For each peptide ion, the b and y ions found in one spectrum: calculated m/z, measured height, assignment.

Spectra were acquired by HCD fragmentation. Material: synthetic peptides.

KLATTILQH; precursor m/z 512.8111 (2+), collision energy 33
156.077: 100 y1, 242.186: 11 b2, 284.135: 15 y2, 313.223: 6 b3, 397.219: 19 y3
414.271: 3 b4, 510.303: 8 y4, 515.319: 3 b5, 611.351: 13 y5, 628.403: 12 b6
712.399: 16 y6, 741.487: 13 b7, 783.436: 49 y7, 869.545: 14 b8, 896.520: 24 y8

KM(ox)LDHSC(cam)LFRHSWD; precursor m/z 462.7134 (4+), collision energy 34
134.045: 100 y1, 195.114: 6 b3^2+, 276.138: 2 b2, 320.124: 8 y2, 321.157: 11 b5^2+
364.673: 4 b6^2+, 424.196: 2 y6^2+, 435.546: 4 b10^3+, 448.868: 2 y10^3+, 481.232: 14 b11^3+
504.249: 16 b4, 510.243: 12 b12^3+, 560.753: 4 y8^2+, 604.269: 8 y9^2+, 652.816: 5 b10^2+
672.799: 3 y10^2+, 700.316: 4 y5, 721.345: 5 b11^2+, 764.861: 3 b12^2+, 847.385: 3 y6

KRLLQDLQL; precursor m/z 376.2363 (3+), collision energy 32
132.102: 60 y1, 256.189: 5 b4^2+, 285.203: 5 b2, 320.219: 11 b5^2+, 377.732: 100 b6^2+
398.287: 5 b3, 434.274: 6 b7^2+, 511.371: 16 b4, 639.430: 31 b5, 754.457: 89 b6
867.541: 8 b7

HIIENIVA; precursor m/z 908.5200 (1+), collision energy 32
251.150: 100 b2, 364.234: 43 b3, 493.277: 29 b4, 607.320: 65 b5, 720.404: 56 b6
819.472: 13 b7

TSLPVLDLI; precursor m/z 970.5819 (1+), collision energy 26
399.224: 12 b4, 498.292: 18 b5, 611.376: 17 b6, 669.418: 100 y6, 726.403: 43 b7
782.502: 11 y7, 839.487: 36 b8

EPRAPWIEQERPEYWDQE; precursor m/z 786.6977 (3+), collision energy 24
148.060: 48 y1, 227.103: 6 b2, 276.119: 21 y2, 391.146: 15 y3, 425.732: 5 b7^2+
490.253: 5 b8^2+, 577.225: 10 y4, 618.804: 7 b10^2+, 696.855: 44 b11^2+, 737.373: 24 b6
745.381: 8 b12^2+, 809.902: 36 b13^2+, 891.434: 92 b14^2+, 984.474: 100 b15^2+, 1041.987: 89 b16^2+
1106.016: 48 b17^2+

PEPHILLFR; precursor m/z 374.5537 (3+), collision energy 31
175.119: 19 y1, 227.103: 16 b2, 231.111: 16 b4^2+, 287.653: 6 b5^2+, 322.187: 18 y2
324.155: 3 b3, 344.195: 3 b6^2+, 399.753: 39 y6^2+, 435.271: 64 y3, 448.279: 16 y7^2+
461.214: 58 b4, 548.355: 100 y4, 574.298: 5 b5, 661.440: 49 y5, 798.498: 13 y6
800.466: 1 b7

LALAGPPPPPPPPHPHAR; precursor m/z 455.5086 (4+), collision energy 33
175.119: 25 y1, 185.128: 25 b2, 309.167: 20 y5^2+, 335.851: 7 y9^3+, 357.693: 15 y6^2+
368.202: 7 y10^3+, 406.220: 90 y7^2+, 426.271: 9 b5, 454.746: 73 y8^2+, 480.268: 26 y4
503.272: 81 y9^2+, 523.324: 100 b6, 551.799: 39 y10^2+, 569.314: 14 y17^3+, 600.325: 19 y11^2+
617.327: 15 y5, 714.379: 35 y6, 811.432: 38 y7, 908.485: 33 y8, 1005.538: 18 y9

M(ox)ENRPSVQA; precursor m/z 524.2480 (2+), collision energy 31
218.114: 23 y2, 274.118: 2 b4^2+, 277.085: 10 b2, 317.182: 2 y3, 322.645: 1 b5^2+
366.161: 23 b6^2+, 391.128: 2 b3, 415.695: 13 b7^2+, 479.724: 13 b8^2+, 501.267: 6 y5
547.229: 20 b4, 644.282: 2 b5, 657.368: 6 y6, 731.314: 38 b6, 771.411: 25 y7
830.383: 100 b7, 900.453: 10 y8, 958.441: 5 b8